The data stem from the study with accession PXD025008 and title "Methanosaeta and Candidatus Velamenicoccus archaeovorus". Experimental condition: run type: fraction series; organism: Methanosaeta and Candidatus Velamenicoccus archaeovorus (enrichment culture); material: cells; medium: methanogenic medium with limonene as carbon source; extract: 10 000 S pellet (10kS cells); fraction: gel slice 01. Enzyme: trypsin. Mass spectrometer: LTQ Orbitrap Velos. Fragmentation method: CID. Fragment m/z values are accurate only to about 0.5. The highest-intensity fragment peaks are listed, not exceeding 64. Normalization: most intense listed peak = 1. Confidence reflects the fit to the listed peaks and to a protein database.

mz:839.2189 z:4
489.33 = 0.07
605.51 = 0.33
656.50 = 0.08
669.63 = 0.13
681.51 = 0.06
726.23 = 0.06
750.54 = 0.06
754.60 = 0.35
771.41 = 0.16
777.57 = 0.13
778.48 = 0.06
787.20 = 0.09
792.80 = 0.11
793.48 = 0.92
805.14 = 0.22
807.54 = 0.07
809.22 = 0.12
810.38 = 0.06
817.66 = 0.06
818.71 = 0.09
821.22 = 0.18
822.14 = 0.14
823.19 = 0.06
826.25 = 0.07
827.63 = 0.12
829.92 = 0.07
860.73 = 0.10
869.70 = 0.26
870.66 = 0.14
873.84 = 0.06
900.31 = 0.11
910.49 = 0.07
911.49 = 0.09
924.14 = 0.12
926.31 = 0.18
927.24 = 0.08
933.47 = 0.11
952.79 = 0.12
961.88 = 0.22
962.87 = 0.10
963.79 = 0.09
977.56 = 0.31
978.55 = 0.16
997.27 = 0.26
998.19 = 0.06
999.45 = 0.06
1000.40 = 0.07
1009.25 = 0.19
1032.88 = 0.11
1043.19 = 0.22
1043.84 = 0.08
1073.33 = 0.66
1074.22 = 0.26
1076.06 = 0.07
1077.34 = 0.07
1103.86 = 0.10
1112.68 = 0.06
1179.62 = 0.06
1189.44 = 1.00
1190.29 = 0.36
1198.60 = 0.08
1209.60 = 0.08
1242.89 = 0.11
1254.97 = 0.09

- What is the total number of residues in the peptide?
  A total of 34 residues.

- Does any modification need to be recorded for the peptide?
  No, none to report.

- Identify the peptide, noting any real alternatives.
  VKPAAPAAAAEPESAAALETGLKPLEVDVPITVK, probability 99%

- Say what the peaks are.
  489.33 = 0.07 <b11++>
605.51 = 0.33 <y11++>
656.50 = 0.08 <y6>
669.63 = 0.13 <y12++>
681.51 = 0.06 <b15++>
726.23 = 0.06 <none>
750.54 = 0.06 <none>
754.60 = 0.35 <y14++>
771.41 = 0.16 <y7>
777.57 = 0.13 <b9>
778.48 = 0.06 <b9 13C>
787.20 = 0.09 <none>
792.80 = 0.11 <none>
793.48 = 0.92 <y23+++>
805.14 = 0.22 <y15++>
807.54 = 0.07 <none>
809.22 = 0.12 <b18++>
810.38 = 0.06 <none>
817.66 = 0.06 <none>
818.71 = 0.09 <none>
821.22 = 0.18 <none>
822.14 = 0.14 <none>
823.19 = 0.06 <none>
826.25 = 0.07 <none>
827.63 = 0.12 <none>
829.92 = 0.07 <none>
860.73 = 0.10 <none>
869.70 = 0.26 <y16++>
870.66 = 0.14 <none>
873.84 = 0.06 <none>
900.31 = 0.11 <b28+++>
910.49 = 0.07 <none>
911.49 = 0.09 <none>
924.14 = 0.12 <b20++>
926.31 = 0.18 <y17++>
927.24 = 0.08 <none>
933.47 = 0.11 <b29+++>
952.79 = 0.12 <b21++ or y18-H2O++>
961.88 = 0.22 <y18++>
962.87 = 0.10 <none>
963.79 = 0.09 <none>
977.56 = 0.31 <b11>
978.55 = 0.16 <b11 13C>
997.27 = 0.26 <y19++>
998.19 = 0.06 <none>
999.45 = 0.06 <y9>
1000.40 = 0.07 <none>
1009.25 = 0.19 <b22++>
1032.88 = 0.11 <y20++>
1043.19 = 0.22 <y32+++>
1043.84 = 0.08 <none>
1073.33 = 0.66 <b23++>
1074.22 = 0.26 <none>
1076.06 = 0.07 <y21++>
1077.34 = 0.07 <none>
1103.86 = 0.10 <none>
1112.68 = 0.06 <y10>
1179.62 = 0.06 <none>
1189.44 = 1.00 <y23++>
1190.29 = 0.36 <none>
1198.60 = 0.08 <none>
1209.60 = 0.08 <y11>
1242.89 = 0.11 <b26++>
1254.97 = 0.09 <none>

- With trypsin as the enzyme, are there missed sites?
  Missed cleavages: none.

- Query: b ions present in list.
  b9, b11, b15, b18, b20, b22, b23, b26, b28 and b29.

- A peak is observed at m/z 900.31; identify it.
  What appears at m/z 900.31 is b28+++, namely the first 28 residues (VKPAAPAAAAEPESAAALETGLKPLEVD), charge 3+.

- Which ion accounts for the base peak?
  Peak m/z 1189.44 -> y23++: the last 23 residues (PESAAALETGLKPLEVDVPITVK), charge 2+.